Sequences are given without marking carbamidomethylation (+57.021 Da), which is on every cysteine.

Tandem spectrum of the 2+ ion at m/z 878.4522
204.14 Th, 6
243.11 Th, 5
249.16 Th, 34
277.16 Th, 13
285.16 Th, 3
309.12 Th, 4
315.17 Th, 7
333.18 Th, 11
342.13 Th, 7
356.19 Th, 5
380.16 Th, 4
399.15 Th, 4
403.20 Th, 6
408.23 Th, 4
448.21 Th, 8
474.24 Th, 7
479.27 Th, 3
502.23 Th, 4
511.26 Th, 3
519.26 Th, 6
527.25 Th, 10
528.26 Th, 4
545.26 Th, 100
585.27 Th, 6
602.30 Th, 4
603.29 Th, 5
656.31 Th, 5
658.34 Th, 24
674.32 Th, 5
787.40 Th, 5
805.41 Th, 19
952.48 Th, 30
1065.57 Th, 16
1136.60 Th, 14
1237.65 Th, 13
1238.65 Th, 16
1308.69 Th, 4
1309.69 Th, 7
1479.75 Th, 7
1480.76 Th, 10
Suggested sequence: YLGNATAIFFLPDEGK (99%)
Modifications: none
Calculated monoisotopic mass: 1754.8879 Da
Precursor mass error: +1.1 ppm
Matched intensity: 89%
Backbone bonds with an ion: 11 of 15
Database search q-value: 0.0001
From protein: Alpha-1-antitrypsin (SERPINA1, P01009)
Species: Homo sapiens
Order taken from the database: Y1-L2, G3-A5, G15-K16
Fragment assignments:
m/z 545.26: y5
m/z 249.16: a2
m/z 952.48: y8
m/z 658.34: y6
m/z 805.41: y7
m/z 1065.57: y9
m/z 1238.65: y11 M+1
m/z 1136.60: y10
m/z 1237.65: y11
m/z 277.16: b2
m/z 333.18: y3
m/z 1480.76: y14 M+1
m/z 527.25: y5-18
m/z 315.17: y3-18
m/z 342.13: internal PDE
m/z 1479.75: y14
m/z 1309.69: b12 M+1
m/z 519.26: b5
m/z 204.14: y2
m/z 674.32: b7-17
m/z 356.19: internal LGNA
m/z 787.40: b8-17
m/z 243.11: internal GNA
m/z 399.15: internal PDEG
m/z 408.23: internal IFF
m/z 1308.69: b12
m/z 602.30: b6-18
m/z 502.23: b5-17
m/z 285.16: internal LGN
m/z 479.27: internal AIFF

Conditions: The sample derives from Homo sapiens. Sample details: strain: Huh7.5; material: hepatoma cells; treatment: transfected with eYFP-ATZ; extract: GFP-Trap pull-down of eYFP-ATZ. Protein cleavage by trypsin. Fragmented by HCD.